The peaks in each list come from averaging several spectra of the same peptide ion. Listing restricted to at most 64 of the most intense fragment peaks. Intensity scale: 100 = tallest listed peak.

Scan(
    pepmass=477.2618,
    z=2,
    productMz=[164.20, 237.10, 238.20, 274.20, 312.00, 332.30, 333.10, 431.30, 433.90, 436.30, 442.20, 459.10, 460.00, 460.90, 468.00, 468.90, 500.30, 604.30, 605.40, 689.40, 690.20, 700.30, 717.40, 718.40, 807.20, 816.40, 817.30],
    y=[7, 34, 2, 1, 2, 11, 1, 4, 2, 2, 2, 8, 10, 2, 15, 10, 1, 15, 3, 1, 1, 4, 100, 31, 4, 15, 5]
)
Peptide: HVLSQNQK [0.99]
Elemental formula: C40H68N14O13
Monoisotopic mass: 952.5090 Da
Cleavages seen: 3 of 7
Protein match: SAGA complex/NuA4 acetyltransferase complex subunit Tra1 (tra1, Q9HFE8)
Protein's organism: Schizosaccharomyces pombe
Fragment assignments: [(604.30, "y5"), (717.40, "y6"), (816.40, "y7"), (237.10, "b2"), (700.30, "y6-NH3"), (332.30, "b3-H2O"), (468.00, "parent-H2O^2+"), (605.40, "y5 M+1"), (718.40, "y6 M+1"), (817.30, "y7 M+1")]

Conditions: Organism: Schizosaccharomyces pombe. These are CID spectra. Fragments were measured at unit resolution, so match them within 0.5 m/z.